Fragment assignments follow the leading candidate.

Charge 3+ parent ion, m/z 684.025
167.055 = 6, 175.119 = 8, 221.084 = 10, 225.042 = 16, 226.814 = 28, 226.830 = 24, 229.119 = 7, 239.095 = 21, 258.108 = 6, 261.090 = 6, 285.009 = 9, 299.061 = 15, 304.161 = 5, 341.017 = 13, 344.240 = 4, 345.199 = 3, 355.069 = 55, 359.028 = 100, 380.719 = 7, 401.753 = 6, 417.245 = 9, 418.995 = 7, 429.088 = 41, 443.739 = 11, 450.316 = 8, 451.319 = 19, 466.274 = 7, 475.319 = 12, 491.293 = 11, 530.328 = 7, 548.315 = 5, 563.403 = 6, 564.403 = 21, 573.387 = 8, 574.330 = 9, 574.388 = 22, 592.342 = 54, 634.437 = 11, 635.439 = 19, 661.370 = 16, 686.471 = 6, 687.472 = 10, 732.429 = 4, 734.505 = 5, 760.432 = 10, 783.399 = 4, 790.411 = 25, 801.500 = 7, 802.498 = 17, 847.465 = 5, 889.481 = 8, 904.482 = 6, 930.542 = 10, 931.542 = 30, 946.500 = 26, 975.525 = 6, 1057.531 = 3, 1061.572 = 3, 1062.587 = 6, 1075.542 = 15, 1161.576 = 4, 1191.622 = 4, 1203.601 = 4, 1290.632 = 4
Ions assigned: 175.12 [y1 +R] | 304.16 [y2 +E] | 417.25 [y3 +L] | 530.33 [y4 +L] | 661.37 [y5 +M] | 790.41 [y6 +E] | 889.48 [y7 +V] | 946.50 [y8 +G] | 1075.54 [y9 +E] | 1203.60 [y11 +GA] | 1290.63 [y12 +S] | 491.29 [b1 +[TMTpro]-W] | 592.34 [b2 +T] | 760.43 [b4 +PA] | 847.47 [b5 +S] | 904.48 [b6 +G] | 975.53 [b7 +A] | 1161.58 [b9 +EG] | 1057.53 [y9-H2O] | 574.33 [b2-H2O] | 258.11 [internal GAE]
Likeliest peptide: [TMTpro]-WTPASGAEGVEMLLER
Match probability: 99%
Calculated mass: 2049.0526 Da
Explained intensity: 27%
Bonds covered: 14 of 15
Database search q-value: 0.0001
Residues the ladder does not order: P3-A4

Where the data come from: Protease for the digest: trypsin. Analysis was carried out on Orbitrap Fusion Lumos.